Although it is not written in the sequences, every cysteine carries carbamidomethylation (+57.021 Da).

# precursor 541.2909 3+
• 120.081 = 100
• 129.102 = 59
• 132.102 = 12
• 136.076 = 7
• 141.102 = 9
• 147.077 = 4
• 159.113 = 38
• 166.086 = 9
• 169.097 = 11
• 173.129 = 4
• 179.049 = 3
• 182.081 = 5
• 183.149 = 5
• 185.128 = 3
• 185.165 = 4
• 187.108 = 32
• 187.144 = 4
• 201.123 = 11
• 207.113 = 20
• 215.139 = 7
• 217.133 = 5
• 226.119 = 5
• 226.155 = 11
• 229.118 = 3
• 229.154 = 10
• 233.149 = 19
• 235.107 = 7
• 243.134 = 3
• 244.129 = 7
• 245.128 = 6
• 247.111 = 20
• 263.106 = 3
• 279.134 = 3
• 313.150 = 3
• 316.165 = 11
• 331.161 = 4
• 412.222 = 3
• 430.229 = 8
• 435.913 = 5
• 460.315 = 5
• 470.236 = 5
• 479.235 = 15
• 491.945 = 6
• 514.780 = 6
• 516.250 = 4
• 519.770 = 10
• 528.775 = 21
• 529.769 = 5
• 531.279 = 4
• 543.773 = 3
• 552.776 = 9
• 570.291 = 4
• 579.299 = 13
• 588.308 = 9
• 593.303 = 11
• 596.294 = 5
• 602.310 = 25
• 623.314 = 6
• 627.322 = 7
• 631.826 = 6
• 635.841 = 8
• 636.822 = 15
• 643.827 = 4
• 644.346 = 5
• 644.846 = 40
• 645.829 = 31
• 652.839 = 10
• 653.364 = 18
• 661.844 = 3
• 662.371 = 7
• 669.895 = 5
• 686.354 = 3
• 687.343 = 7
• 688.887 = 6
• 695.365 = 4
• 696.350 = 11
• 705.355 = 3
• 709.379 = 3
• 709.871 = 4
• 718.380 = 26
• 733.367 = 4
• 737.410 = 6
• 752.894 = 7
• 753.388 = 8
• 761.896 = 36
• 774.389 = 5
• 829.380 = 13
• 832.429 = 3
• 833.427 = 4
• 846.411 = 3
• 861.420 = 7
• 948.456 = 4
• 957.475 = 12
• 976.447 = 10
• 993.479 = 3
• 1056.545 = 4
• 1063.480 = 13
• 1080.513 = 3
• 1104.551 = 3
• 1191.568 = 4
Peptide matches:
  VSFPRSGTQSDKVTL	0.99
Cleavages seen: 9 of 14; Peptide ends: one end was not made by the enzyme
Annotated peaks:
ion	m/z
immonium F	120.081
y1	132.102
a2	159.113
b2-18	169.097
int. VT-28	173.129
b2	187.108
int. VT	201.123
int. SF-28	207.113
y2-18	215.139
int. FP-28	217.133
y2	233.149
int. SF	235.107
int. DK	244.129
int. FP	245.128
int. SDK-18	313.150
b3-18	316.165
int. SDK	331.161
int. SDKV	430.229
y4	460.315
int. PRSGTQ	627.322
y12-18^2	635.841
b12-18^2	636.822
y12^2	644.846
b12^2	645.829
y6	662.371
b13-18^2	686.354
b13^2	695.365
y13-18^2	709.379
y13-17^2	709.871
y13^2	718.380
y14-18^2	752.894
y14-17^2	753.388
y14^2	761.896
b8	832.429

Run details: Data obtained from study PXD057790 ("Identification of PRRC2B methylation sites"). Sample from Homo sapiens. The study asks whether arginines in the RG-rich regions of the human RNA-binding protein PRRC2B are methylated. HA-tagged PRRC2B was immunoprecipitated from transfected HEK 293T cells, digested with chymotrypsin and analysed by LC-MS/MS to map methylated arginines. Sample conditions: strain: HEK 293T; extract: chymotrypsin digest. enzyme=chymotrypsin. The measurements used Q Exactive as the mass spectrometer and HCD for fragmentation.